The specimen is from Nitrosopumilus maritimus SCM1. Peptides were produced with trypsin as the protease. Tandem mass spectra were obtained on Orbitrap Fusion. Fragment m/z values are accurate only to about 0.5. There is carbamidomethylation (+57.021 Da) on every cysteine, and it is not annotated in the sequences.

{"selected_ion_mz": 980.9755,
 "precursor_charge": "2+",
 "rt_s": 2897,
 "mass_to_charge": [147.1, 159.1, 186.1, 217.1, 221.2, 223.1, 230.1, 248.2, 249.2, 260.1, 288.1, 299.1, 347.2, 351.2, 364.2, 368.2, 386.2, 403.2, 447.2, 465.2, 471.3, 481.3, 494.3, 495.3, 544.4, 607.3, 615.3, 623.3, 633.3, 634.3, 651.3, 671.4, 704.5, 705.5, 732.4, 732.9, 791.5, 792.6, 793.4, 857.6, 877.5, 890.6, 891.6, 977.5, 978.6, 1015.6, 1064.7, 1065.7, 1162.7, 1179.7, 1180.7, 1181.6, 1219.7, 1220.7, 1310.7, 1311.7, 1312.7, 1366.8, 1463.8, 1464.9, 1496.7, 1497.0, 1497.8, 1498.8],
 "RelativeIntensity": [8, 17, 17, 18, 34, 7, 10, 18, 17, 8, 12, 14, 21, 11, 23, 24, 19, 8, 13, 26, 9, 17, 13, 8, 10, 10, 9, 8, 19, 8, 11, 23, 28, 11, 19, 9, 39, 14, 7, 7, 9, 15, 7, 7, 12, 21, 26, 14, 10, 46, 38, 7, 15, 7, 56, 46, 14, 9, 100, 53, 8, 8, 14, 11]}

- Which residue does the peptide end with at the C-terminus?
  That is lysine (K).

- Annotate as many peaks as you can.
  147.1 y1 +K | 248.2 y2 +T | 347.2 y3 +V | 494.3 y4 +F | 704.5 y6 +PL | 791.5 y7 +S | 890.6 y8 +V | 977.5 y9 +S | 1064.7 y10 +S | 1179.7 y11 +D | 1310.7 y12 +M | 1496.7 y13 +W | 249.2 b2 +TF | 364.2 b3 +D | 465.2 b4 +T | 651.3 b5 +W | 230.1 y2-18 | 447.2 b4-18 | 633.3 b5-18 | 221.2 a2 | 623.3 a5 | 159.1 Imm-W | 634.3 b5-18+i | 705.5 y6+i | 792.6 y7+i | 891.6 y8+i | 1065.7 y10+i | 1180.7 y11+i | 1311.7 y12+i

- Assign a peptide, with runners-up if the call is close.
  1. TFDTWMDSSVSPLFVTK - confident, 99%

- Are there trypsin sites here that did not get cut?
  Missed sites: 0.

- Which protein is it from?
  Valine--tRNA ligase (Nmar_1477, A9A4R9), residues 455 to 471.

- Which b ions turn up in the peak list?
  b2, b3, b4 and b5.

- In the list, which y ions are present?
  y1, y2, y3, y4, y6, y7, y8, y9, y10, y11, y12 and y13.